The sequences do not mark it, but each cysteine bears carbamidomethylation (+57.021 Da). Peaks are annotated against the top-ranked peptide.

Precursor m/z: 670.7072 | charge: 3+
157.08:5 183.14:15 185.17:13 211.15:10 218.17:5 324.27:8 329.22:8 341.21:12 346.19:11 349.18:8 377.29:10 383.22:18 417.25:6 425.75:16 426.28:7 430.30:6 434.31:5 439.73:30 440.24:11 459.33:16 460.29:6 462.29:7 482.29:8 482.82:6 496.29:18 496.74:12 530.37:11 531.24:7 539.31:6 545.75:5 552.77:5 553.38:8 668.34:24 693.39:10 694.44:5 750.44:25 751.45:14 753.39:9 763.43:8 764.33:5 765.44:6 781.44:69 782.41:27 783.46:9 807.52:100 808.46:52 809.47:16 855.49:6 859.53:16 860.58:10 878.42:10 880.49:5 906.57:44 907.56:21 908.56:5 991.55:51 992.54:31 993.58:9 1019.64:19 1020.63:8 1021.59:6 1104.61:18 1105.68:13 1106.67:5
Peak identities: 218.17 y2, 346.19 y3, 459.33 y4, 530.37 y5, 693.39 y6, 750.44 y7, 807.52 y8, 906.57 y9, 1019.64 y10, 668.34 b6, 781.44 b7, 878.42 b8, 439.73 b8(2+), 991.55 b9, 496.29 b9(2+), 1104.61 b10, 552.77 b10(2+), 329.22 y3-NH3, 183.14 b2-H2O, 763.43 b7-H2O, 753.39 a7, 460.29 y4 iso1, 694.44 y6 iso1, 751.45 y7 iso1, 782.41 b7 iso1, 808.46 y8 iso1, 907.56 y9 iso1, 992.54 b9 iso1, 1020.63 y10 iso1, 1105.68 b10 iso1
Best match: ISDHTNIPILVGGYALQAK (confidence 0.99)
PTMs: none; Calculated mass: 2009.0946 Da; Error: +2.6 ppm; Matched intensity: 70%; Bonds covered: 12 of 18; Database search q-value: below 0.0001; From protein: Response regulator receiver protein (Nmar_0978, A9A3E2); Residues: 237-255; Protein's organism: Nitrosopumilus maritimus; Order not shown by the fragments: I1-N6, A18-K19

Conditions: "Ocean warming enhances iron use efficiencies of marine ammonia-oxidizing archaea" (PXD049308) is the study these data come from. The sample was taken from Nitrosopumilus maritimus SCM1. Experimental condition: strain: SCM1; material: whole cells; medium: trace metal clean medium with 1 mM ammonia. Protein digestion was performed with trypsin. Which instrument? Orbitrap Fusion. Fragment m/z values are accurate only to about 0.5.